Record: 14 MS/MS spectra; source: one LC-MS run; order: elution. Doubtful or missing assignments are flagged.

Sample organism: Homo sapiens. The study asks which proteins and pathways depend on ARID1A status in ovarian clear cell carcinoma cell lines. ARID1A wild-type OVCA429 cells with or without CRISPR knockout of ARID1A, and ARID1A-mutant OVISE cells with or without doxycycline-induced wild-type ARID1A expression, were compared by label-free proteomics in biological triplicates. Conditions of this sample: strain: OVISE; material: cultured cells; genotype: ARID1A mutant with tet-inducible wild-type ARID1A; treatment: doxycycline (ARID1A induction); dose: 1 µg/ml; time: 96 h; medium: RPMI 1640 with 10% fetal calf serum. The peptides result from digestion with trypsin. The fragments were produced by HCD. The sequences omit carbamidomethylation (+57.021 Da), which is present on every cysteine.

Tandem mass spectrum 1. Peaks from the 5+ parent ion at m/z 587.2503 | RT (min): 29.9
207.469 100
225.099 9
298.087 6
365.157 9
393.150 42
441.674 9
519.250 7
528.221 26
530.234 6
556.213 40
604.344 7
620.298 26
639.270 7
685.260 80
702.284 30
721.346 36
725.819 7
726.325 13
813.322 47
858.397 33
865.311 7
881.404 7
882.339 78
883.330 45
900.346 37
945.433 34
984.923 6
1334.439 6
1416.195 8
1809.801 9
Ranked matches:
1. [Gln->pyro-Glu]-QGSHYEQSVDSSGHSGSHHSHTTSQER, 0.90
Elemental formula: C117H170N42O48
Theoretical neutral mass: 2931.2153 Da
Identified fragments: {"225.099": "int(SH)", "365.157": "a4", "393.150": "b4", "441.674": "b8-H2O++", "519.250": "y4", "528.221": "a5", "556.213": "b5", "620.298": "y5", "685.260": "b6", "721.346": "y6", "725.819": "y13++", "813.322": "b7", "858.397": "y7", "882.339": "b8-H2O", "900.346": "b8", "945.433": "y8"}

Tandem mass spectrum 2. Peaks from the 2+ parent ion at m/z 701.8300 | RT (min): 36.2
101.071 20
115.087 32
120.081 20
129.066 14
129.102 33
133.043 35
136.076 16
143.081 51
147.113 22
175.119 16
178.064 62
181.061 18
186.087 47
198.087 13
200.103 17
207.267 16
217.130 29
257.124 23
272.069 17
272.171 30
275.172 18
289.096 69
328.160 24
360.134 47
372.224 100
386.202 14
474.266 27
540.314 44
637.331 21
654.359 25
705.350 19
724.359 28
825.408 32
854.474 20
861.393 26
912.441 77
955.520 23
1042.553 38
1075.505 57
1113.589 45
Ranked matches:
1. CQASTTVNPAPGAK isolated at M+1, 0.90
Elemental formula: C57H96N18O21S
Theoretical neutral mass: 1400.6718 Da
Identified fragments: {"101.071": "Q immonium", "129.066": "int(GA)", "129.102": "y1-H2O", "133.043": "a1", "147.113": "y1", "200.103": "int(QA)", "272.069": "b2-NH3", "275.172": "y3", "289.096": "b2", "360.134": "b3", "372.224": "y4", "540.314": "y6", "637.331": "y7-NH3", "654.359": "y7", "854.474": "y9", "955.520": "y10", "1042.553": "y11", "1113.589": "y12"}

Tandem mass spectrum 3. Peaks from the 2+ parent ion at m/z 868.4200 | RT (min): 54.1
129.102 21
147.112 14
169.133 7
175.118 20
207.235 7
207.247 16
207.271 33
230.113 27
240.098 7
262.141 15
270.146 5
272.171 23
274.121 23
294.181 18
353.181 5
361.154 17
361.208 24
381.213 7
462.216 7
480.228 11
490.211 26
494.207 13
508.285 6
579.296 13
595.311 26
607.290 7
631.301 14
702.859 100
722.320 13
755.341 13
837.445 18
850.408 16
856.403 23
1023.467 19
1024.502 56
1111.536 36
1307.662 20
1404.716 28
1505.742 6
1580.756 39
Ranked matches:
1. TQTPPVSPAPQPTEER isolated at M+1, 0.85
2. TQ[Deamidated]TPPVSPAPQPTEER, 0.05
A deamidated peptide is hard to tell from a heavier isotope of the unmodified one.
Elemental formula: C74H119N21O27
Theoretical neutral mass: 1733.8584 Da
Identified fragments, assuming the first: {"175.118": "y1", "230.113": "b2", "294.181": "int(PPV)", "353.181": "int(SPAP)", "381.213": "int(PPVS)", "631.301": "y5", "702.859": "y13++", "856.403": "y7", "1024.502": "y9", "1111.536": "y10", "1307.662": "y12", "1404.716": "y13", "1505.742": "y14"}

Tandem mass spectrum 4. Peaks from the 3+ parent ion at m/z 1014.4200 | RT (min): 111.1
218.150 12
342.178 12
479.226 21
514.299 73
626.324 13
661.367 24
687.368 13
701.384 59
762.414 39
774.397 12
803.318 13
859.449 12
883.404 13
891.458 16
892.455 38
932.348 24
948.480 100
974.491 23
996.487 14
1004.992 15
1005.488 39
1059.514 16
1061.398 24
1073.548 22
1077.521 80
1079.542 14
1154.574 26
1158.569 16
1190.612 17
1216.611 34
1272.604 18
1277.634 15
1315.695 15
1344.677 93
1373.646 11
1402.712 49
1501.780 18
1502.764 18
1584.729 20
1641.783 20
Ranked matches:
1. ADDSREEEEENDDDNSLEGETFPLER isolated at M+1, 0.80
2. ADDSREEEEEN[Deamidated]DDDNSLEGETFPLER, 0.05
A deamidated peptide is hard to tell from a heavier isotope of the unmodified one.
Identified fragments, assuming the first: {"514.299": "y4", "661.367": "y5", "762.414": "y6", "803.318": "b7", "891.458": "y7", "892.455": "y7 isotope", "948.480": "y8", "1059.514": "y9-H2O", "1061.398": "b9", "1077.521": "y9", "1190.612": "y10", "1277.634": "y11"}

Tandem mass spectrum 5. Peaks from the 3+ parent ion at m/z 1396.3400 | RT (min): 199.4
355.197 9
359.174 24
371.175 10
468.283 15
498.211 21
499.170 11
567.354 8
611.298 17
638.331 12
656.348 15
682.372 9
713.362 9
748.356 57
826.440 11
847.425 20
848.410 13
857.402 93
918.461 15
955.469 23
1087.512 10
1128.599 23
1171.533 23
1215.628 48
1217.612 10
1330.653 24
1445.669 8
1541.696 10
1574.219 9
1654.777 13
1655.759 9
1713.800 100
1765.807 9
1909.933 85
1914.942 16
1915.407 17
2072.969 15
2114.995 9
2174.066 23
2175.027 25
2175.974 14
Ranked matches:
1. MNIPTVGIVDTNCNPCLITYPVPGNDDSPLAVHLYCR isolated at M+1, 0.65
2. MNIPTVGIVDTN[Deamidated]CNPCLITYPVPGNDDSPLAVHLYCR, 0.15
3. MNIPTVGIVDTNCN[Deamidated]PCLITYPVPGNDDSPLAVHLYCR, 0.10
Identified fragments, assuming the first: {"355.197": "int(PTVG)", "359.174": "b3", "371.175": "int(PCL)", "468.283": "int(PTVGI)", "498.211": "y3", "611.298": "y4", "638.331": "b6-H2O", "656.348": "b6", "713.362": "b7", "748.356": "y5", "826.440": "b8", "847.425": "y6", "848.410": "y15-H2O++", "857.402": "y15++", "918.461": "y7", "955.469": "y17++", "1087.512": "y19++", "1128.599": "y9", "1215.628": "y10", "1330.653": "y11", "1445.669": "y12", "1541.696": "y13-H2O", "1713.800": "y15", "1765.807": "y31++", "1909.933": "y17", "2072.969": "y18"}

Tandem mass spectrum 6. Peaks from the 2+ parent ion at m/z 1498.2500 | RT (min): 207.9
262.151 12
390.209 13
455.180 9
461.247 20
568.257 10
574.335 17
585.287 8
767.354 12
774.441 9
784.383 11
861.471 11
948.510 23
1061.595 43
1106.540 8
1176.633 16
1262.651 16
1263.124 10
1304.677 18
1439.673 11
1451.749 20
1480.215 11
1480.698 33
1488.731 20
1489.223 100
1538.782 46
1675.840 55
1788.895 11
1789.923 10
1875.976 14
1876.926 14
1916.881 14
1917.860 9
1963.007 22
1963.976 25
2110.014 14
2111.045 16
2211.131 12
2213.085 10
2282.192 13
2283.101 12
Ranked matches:
1. QVEDLQATFSSIHSFQDLSSSILAQSR isolated at M+1, 0.90
Elemental formula: C129H204N36O46
Theoretical neutral mass: 2993.4730 Da
Identified fragments: {"262.151": "y2", "390.209": "y3", "455.180": "b4-NH3", "461.247": "y4", "568.257": "b5-NH3", "574.335": "y5", "585.287": "b5", "767.354": "b7-NH3", "774.441": "y7", "784.383": "b7", "861.471": "y8", "948.510": "y9", "1061.595": "y10", "1176.633": "y11", "1304.677": "y12", "1439.673": "b13-NH3", "1451.749": "y13", "1488.731": "precursor-H2O++", "1489.223": "precursor-NH3++", "1538.782": "y14", "1675.840": "y15", "1875.976": "y17", "1916.881": "b17-NH3", "1963.007": "y18", "2211.131": "y20"}

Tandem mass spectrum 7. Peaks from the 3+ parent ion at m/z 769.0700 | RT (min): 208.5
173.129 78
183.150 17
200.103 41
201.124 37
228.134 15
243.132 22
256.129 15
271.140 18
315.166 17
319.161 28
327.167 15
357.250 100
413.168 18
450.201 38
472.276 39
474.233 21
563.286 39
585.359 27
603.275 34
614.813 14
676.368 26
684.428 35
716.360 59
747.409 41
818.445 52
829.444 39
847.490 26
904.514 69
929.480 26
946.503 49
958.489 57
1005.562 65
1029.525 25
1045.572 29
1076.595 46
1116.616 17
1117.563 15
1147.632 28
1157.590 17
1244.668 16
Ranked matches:
1. PGTAFELLEAQAATGYVIDPIK isolated at M+1, 0.85
Elemental formula: C106H166N24O33
Theoretical neutral mass: 2303.2049 Da
Identified fragments: {"200.103": "int(AQ)", "228.134": "a3", "243.132": "int(EL)", "256.129": "b3", "271.140": "int(AQA)", "327.167": "b4", "357.250": "y3", "472.276": "y4", "474.233": "b5", "585.359": "y5", "603.275": "b6", "684.428": "y6", "716.360": "b7", "829.444": "b8", "847.490": "y7", "904.514": "y8", "958.489": "b9", "1005.562": "y9", "1029.525": "b10", "1076.595": "y10", "1147.632": "y11", "1157.590": "b11"}

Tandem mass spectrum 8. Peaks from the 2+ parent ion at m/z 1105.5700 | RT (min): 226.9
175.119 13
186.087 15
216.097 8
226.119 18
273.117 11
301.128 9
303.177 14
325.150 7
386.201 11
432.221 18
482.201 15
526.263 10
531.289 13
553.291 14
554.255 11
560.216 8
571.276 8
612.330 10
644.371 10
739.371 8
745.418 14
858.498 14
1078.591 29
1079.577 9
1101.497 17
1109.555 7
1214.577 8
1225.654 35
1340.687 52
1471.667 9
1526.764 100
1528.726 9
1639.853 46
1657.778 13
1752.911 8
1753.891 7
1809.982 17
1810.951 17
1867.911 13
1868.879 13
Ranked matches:
1. GQSQGLIWDFGYLTLVEQR, 0.99
Elemental formula: C101H152N26O30
Theoretical neutral mass: 2209.1168 Da
Identified fragments: {"175.119": "y1", "186.087": "b2", "216.097": "int(QS)", "273.117": "b3", "303.177": "y2", "386.201": "int(SQGL)", "432.221": "y3", "531.289": "y4", "554.255": "b6-NH3", "571.276": "b6", "644.371": "y5", "745.418": "y6", "858.498": "y7", "1078.591": "y9", "1225.654": "y10", "1340.687": "y11", "1526.764": "y12", "1639.853": "y13", "1752.911": "y14"}

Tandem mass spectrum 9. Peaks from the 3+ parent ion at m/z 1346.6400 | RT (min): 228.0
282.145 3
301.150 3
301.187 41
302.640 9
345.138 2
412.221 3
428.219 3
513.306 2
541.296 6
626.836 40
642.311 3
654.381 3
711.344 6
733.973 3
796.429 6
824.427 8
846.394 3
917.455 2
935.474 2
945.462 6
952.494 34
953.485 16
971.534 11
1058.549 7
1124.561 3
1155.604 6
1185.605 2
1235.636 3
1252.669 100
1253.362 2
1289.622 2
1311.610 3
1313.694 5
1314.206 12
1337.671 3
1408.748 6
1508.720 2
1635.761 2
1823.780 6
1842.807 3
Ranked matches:
1. SPVSGILFNNEMDDFSSPSITN[Deamidated]EFGVPPSPANFIQPGK, 0.40
2. SPVSGILFN[Deamidated]NEMDDFSSPSITNEFGVPPSPANFIQPGK, 0.15
3. SPVSGILFNN[Deamidated]EMDDFSSPSITNEFGVPPSPANFIQPGK, 0.15
4. SPVSGILFNNEMDDFSSPSITNEFGVPPSPANFIQPGK isolated at M+1, 0.15
Identified fragments, assuming the first: {"282.145": "int(PPS)", "301.187": "y3", "412.221": "y4-NH3", "428.219": "b5", "513.306": "a6", "541.296": "b6", "626.836": "y12++", "654.381": "b7", "971.534": "y9", "1058.549": "y10", "1155.604": "y11", "1235.636": "y12-NH3", "1252.669": "y12", "1289.622": "b12", "1408.748": "y14", "1823.780": "b17-NH3"}

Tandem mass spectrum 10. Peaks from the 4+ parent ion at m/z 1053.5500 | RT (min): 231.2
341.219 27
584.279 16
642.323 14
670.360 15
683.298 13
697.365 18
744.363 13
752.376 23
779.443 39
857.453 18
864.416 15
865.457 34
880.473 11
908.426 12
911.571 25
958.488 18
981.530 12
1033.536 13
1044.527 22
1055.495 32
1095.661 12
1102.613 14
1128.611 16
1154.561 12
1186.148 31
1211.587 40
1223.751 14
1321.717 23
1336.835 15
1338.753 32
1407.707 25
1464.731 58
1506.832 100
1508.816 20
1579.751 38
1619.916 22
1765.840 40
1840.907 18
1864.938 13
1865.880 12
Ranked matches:
1. KEAQTWLTSPNLDNELPAPSWNVLPAPLFTTPGHLLDK, 0.90
Elemental formula: C194H296N48O57
Theoretical neutral mass: 4210.1739 Da
Identified fragments: {"584.279": "int(PSWNV)", "683.298": "int(PNLDNE)", "697.365": "int(PSWNVL)", "744.363": "b6", "779.443": "y7", "857.453": "b7", "864.416": "b15++", "880.473": "y8", "958.488": "b8", "981.530": "y9", "1044.527": "b19-H2O++", "1128.611": "y10", "1186.148": "y22++", "1321.717": "y12-NH3", "1338.753": "y12", "1506.832": "y14", "1619.916": "y15", "1840.907": "b16"}

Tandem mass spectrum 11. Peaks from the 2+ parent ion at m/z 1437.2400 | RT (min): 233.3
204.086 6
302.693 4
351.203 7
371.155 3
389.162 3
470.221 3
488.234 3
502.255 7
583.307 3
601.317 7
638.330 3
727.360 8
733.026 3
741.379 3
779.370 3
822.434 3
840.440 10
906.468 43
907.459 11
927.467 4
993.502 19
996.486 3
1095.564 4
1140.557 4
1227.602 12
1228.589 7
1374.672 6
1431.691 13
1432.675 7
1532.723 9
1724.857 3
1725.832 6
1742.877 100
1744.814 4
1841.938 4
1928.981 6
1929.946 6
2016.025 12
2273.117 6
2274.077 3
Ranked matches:
1. VDSSVLGSLSSVPLTGFSFSPGNSSLFGK, 0.99
Elemental formula: C129H201N31O43
Theoretical neutral mass: 2872.4495 Da
Identified fragments: {"351.203": "y3", "371.155": "b4-H2O", "389.162": "b4", "470.221": "b5-H2O", "488.234": "b5", "583.307": "b6-H2O", "601.317": "b6", "727.360": "b8-H2O", "840.440": "b9-H2O", "906.468": "y9", "927.467": "b10-H2O", "993.502": "y10", "1140.557": "y11", "1227.602": "y12", "1374.672": "y13", "1431.691": "y14", "1532.723": "y15", "1724.857": "y17-H2O", "1725.832": "y17-NH3", "1742.877": "y17", "1841.938": "y18", "1928.981": "y19", "2016.025": "y20", "2273.117": "y23"}

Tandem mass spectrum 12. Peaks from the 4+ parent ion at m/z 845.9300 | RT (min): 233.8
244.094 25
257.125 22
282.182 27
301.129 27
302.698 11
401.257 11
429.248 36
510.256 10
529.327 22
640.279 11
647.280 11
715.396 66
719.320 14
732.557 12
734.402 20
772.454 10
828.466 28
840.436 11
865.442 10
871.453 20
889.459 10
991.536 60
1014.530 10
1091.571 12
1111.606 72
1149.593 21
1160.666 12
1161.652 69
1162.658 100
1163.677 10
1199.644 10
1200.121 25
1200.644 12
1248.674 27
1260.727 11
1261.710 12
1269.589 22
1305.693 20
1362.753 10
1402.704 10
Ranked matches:
1. EVENWNPLTDTVPIHSWIHPWLPLMQAR isolated at M+1, 0.55
2. EVENWN[Deamidated]PLTDTVPIHSWIHPWLPLMQAR, 0.30
3. EVEN[Deamidated]WNPLTDTVPIHSWIHPWLPLMQAR, 0.05
Identified fragments, assuming the first: {"640.279": "b5-H2O", "715.396": "y6", "734.402": "int(PIHSWI)", "828.466": "y7", "991.536": "y16++", "1091.571": "y18++", "1111.606": "y9", "1199.644": "y20++", "1248.674": "y10"}

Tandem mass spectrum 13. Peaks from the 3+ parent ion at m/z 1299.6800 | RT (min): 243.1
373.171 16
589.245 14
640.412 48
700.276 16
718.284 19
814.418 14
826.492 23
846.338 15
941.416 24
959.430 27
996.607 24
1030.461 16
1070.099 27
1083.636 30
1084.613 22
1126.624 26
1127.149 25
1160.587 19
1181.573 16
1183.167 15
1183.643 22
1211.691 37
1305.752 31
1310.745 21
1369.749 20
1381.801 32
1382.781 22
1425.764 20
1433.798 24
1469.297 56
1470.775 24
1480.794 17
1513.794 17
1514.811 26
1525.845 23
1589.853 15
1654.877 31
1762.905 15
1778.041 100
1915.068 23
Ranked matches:
1. GDVTDTEQLAQEMLIISHHPSLVAVQSGLWPALLAR isolated at M+1, 0.90
Elemental formula: C173H279N47O53S
Theoretical neutral mass: 3895.0302 Da
Identified fragments: {"373.171": "b4", "589.245": "b6", "640.412": "y6", "700.276": "b7-H2O", "718.284": "b7", "826.492": "y7", "846.338": "b8", "941.416": "b9-H2O", "959.430": "b9", "996.607": "y9", "1030.461": "b10", "1070.099": "y20++", "1083.636": "y10", "1126.624": "y21++", "1183.167": "y22++", "1211.691": "y11", "1310.745": "y12", "1369.749": "y25++", "1381.801": "y13", "1433.798": "y26++", "1469.297": "y27++", "1525.845": "y28++", "1589.853": "y29++", "1778.041": "y17", "1915.068": "y18"}

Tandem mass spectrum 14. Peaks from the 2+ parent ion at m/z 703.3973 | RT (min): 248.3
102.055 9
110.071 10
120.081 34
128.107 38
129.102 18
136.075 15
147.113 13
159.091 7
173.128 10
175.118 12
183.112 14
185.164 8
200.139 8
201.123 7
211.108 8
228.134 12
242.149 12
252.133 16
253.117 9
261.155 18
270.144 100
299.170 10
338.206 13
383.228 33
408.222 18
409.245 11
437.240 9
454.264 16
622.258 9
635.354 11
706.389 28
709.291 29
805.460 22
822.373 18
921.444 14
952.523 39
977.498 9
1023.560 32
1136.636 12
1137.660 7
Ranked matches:
1. [Acetyl]-LNLAFVANLFNK, 0.99
Elemental formula: C67H104N16O17
Theoretical neutral mass: 1404.7765 Da
Identified fragments: {"120.081": "F immonium", "128.107": "a1", "129.102": "y1-H2O", "147.113": "y1", "200.139": "int(NL-CO)", "228.134": "int(NL)", "242.149": "a2", "252.133": "b2-H2O", "253.117": "b2-NH3", "261.155": "y2", "270.144": "b2", "299.170": "int(NLA)", "383.228": "b3", "408.222": "y3", "437.240": "b4-NH3", "454.264": "b4", "635.354": "y5", "706.389": "y6", "805.460": "y7", "952.523": "y8", "1023.560": "y9", "1136.636": "y10"}